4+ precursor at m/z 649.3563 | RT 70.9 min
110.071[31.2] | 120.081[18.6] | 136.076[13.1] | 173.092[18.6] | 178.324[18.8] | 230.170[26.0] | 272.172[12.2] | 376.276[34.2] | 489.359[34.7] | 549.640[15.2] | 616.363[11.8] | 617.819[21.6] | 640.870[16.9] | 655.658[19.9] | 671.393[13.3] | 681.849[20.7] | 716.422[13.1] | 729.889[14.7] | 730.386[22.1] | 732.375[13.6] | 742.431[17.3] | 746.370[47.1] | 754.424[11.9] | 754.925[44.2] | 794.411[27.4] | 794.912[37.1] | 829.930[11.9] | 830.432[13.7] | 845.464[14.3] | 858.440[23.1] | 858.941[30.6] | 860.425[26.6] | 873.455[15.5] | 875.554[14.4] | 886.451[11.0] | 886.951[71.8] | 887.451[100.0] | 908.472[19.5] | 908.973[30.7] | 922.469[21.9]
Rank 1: (+229.16)-VK(+100.02)NAYEESLDQLETLK(+229.16)R
ID confidence: 40%
Not ruled out: none found
Precursor neutral mass: 2593.396 Da
Annotated peaks:
136.08: imm. Y
230.17: cleaved tag
616.36: y8++
671.39: b3
716.42: y10++
742.43: b4
845.46: y12++
875.55: y5

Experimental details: The sample analysed here came from Mus musculus. The sample: strain: C57BL/6J; material: quadriceps muscle; extract: TiO2 phosphopeptide enrichment (acetyl-lysine flow-through); sex: female; mixed groups: young, aged, aged + Corylin, pooled reference. The proteins had been digested by trypsin. Instrument | Orbitrap Fusion Lumos.